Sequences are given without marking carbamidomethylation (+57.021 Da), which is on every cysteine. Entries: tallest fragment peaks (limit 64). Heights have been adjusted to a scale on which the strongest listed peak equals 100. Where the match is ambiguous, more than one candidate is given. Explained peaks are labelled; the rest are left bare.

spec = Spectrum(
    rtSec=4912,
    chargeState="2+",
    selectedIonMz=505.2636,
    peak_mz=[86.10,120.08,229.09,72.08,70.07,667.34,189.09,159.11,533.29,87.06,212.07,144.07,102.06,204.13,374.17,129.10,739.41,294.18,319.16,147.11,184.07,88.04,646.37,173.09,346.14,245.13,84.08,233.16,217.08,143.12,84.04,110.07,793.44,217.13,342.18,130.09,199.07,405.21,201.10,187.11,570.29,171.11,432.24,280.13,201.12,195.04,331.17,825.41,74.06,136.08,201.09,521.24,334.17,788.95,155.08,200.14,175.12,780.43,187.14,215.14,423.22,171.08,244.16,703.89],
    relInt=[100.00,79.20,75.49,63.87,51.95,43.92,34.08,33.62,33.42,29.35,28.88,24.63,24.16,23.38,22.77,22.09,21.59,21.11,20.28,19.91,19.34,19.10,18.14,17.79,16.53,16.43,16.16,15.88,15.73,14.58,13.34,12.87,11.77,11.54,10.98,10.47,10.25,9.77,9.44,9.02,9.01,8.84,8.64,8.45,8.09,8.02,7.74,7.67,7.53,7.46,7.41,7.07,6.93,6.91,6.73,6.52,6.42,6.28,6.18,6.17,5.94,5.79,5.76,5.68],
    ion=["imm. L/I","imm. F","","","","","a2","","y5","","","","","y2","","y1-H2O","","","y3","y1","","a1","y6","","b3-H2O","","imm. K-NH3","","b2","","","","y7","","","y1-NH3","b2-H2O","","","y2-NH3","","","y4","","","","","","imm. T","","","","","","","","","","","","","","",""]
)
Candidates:
- DTFITLDGK, probability 0.99
PTMs: none
Formula: C45H72N10O16
Calculated mass: 1008.5128 Da
Matched intensity: 39%
Bonds covered: 7 of 8
Measured neutral mass: 1008.513 Da
Residues whose order the peaks leave open: D1-T2

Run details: The sample was sourced from Sparus aurata. Recorded for this sample: material: skin mucus; treatment: hypoxia. Digest: trypsin. Acquisition was done on Q Exactive.